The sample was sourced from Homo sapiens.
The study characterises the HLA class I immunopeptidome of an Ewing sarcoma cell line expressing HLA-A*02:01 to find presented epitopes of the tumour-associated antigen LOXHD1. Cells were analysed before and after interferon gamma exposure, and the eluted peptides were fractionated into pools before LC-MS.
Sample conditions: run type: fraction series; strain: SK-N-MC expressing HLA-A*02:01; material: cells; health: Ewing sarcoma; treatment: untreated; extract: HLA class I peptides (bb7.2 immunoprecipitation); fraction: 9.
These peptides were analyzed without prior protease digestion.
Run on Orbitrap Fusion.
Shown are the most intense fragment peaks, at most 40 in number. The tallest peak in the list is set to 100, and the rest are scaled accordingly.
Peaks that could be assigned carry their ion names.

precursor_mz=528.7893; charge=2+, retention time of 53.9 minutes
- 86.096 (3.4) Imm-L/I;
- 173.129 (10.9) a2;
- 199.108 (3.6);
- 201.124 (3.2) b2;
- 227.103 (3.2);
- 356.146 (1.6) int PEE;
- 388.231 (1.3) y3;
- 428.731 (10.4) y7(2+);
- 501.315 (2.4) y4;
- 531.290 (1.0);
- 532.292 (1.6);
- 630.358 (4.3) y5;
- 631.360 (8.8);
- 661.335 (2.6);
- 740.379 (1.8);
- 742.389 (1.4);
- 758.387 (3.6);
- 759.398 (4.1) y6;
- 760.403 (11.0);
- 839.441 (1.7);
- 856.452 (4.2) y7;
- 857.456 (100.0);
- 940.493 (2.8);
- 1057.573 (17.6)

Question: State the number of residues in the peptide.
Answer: 9 residues in total.

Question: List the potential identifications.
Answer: SLPEELNRV
Assignment confidence: 0.99

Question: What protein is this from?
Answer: RNA polymerase-associated protein RTF1 homolog (RTF1, Q92541), residues 354 to 362.

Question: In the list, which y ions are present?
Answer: y3, y4, y5, y6 and y7.

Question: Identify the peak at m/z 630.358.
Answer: Assignment for m/z 630.358: y5, i.e. the last 5 residues (ELNRV), charge 1+.

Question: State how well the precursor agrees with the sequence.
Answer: The m/z calculates to 528.7878, so the error is +2.8 ppm.